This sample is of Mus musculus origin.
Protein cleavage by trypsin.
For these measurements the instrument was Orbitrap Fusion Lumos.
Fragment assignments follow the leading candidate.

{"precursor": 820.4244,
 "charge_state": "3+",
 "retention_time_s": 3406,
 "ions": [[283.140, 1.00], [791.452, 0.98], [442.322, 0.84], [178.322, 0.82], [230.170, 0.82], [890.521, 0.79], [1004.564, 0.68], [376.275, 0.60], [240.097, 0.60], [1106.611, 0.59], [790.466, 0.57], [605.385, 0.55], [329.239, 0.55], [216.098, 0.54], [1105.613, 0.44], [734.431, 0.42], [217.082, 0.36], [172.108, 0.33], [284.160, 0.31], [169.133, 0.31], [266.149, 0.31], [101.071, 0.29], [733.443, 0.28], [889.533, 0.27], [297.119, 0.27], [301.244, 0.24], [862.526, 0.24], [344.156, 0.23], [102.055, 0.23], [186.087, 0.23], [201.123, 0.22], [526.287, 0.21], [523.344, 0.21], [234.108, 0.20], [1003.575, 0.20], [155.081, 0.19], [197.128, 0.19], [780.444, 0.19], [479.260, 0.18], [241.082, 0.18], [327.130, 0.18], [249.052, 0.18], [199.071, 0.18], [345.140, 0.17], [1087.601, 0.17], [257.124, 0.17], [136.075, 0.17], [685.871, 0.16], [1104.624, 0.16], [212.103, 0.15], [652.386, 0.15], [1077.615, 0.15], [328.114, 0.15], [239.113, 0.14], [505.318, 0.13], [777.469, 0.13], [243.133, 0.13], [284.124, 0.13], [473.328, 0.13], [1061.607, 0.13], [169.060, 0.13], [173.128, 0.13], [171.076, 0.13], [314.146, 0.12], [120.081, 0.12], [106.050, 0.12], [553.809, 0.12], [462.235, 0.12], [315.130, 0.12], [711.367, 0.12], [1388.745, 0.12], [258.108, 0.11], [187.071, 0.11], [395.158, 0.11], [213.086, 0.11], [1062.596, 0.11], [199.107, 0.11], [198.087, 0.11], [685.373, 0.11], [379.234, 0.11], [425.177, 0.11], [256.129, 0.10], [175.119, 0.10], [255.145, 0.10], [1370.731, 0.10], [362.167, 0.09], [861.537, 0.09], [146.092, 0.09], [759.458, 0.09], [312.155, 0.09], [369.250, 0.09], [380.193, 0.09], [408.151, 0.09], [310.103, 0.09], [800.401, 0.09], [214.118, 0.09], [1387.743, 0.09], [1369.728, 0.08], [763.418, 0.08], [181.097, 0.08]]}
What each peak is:
* 106.050 = y1
* 234.108 = y2
* 362.167 = y3
* 329.239 = b1
* 442.322 = b2
* 605.385 = b3
* 734.431 = b4
* 791.452 = b5
* 890.521 = b6
* 1004.564 = b7
* 1105.613 = b8
* 1387.743 = b11
* 216.098 = y2-18
* 217.082 = y2-17
* 344.156 = y3-18
* 345.140 = y3-17
* 1087.601 = b8-18
* 1369.728 = b11-18
* 1370.731 = b11-17
* 301.244 = a1
* 862.526 = a6
* 1077.615 = a8
* 256.129 = int. TPG
* 266.149 = int. PVS-18
* 283.140 = int. PGQ
* 284.160 = int. PVS
* 297.119 = int. EGQ-18
* 314.146 = int. GQQ
* 315.130 = int. EGQ
* 380.193 = int. PGQP
* 479.260 = int. PGQPV
* 526.287 = int. PVSLE
* 101.071 = Imm-Q
* 102.055 = Imm-E
* 136.075 = Imm-Y
* 230.170 = tag ion
* 1106.611 = b8+i
* 1388.745 = b11+i
Likeliest peptide: [+229.1629]-VIYQ[+0.9840]GVNTPGQPVSLEGQQQS
Chance of being right: 85%
Alternative assignments: [+229.1629]-VIYQGVN[+0.9840]TPGQPVSLEGQQQS, 10%
Monoisotopic mass: 2458.2543 Da; Mass error: -1.2 ppm; Explained intensity: 54%; Backbone bonds with an ion: 12 of 20; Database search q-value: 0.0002; Observed mass: 2458.251 Da; Order not shown by the fragments: P9-Q11, P12-Q18